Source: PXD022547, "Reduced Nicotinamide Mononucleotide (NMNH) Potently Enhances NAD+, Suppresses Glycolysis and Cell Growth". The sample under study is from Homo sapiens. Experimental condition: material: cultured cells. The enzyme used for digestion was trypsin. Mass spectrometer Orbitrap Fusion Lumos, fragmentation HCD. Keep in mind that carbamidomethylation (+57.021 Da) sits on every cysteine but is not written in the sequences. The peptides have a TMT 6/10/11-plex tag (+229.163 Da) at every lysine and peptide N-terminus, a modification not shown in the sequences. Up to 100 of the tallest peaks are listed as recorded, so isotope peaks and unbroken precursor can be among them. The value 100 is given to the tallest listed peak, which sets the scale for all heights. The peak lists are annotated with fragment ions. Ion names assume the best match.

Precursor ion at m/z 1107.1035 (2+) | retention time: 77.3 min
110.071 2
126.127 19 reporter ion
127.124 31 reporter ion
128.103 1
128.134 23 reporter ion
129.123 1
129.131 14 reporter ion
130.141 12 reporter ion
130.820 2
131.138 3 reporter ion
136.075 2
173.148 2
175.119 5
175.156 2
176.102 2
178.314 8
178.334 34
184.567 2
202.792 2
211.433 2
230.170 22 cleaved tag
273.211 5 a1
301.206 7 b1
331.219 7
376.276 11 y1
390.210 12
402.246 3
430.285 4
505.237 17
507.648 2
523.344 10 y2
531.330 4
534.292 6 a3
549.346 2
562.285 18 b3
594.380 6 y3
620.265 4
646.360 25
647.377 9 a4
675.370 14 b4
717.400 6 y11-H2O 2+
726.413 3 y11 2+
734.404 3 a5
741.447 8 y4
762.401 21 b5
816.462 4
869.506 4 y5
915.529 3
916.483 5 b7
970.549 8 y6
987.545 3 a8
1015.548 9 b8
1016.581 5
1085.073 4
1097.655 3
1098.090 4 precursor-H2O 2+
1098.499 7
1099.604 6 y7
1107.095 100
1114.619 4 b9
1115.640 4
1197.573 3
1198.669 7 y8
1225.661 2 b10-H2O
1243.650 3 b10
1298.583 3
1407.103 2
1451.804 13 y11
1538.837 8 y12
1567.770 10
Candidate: ATCISPGVVETQFAFK
Confidence: 99%
Modifications: only the fixed ones | Elemental formula: C95[13C]8H163N21[15N]2O28S | Monoisotopic mass: 2212.1968 Da | Precursor mass error: -2.0 ppm | Intensity explained: 53% | From protein: Dehydrogenase/reductase SDR family member 11 (DHRS11, Q6UWP2) | Protein positions: 193-208 | Residues the ladder does not order: T2-C3, P6-G7